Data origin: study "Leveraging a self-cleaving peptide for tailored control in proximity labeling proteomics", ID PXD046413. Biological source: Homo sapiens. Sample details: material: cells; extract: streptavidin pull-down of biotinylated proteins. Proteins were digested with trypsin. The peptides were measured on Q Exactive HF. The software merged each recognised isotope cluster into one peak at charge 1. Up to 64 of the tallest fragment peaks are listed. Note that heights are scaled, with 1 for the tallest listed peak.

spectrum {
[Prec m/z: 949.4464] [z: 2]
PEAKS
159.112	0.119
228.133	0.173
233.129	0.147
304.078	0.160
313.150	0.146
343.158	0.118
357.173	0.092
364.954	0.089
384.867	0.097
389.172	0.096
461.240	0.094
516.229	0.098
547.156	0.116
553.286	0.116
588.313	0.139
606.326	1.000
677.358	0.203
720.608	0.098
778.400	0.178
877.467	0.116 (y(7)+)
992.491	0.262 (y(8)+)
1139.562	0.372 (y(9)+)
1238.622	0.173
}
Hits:
#1 (ac)-MAAADGSLFDNPRTFSR - 60%
#2 another sequence or form - 40%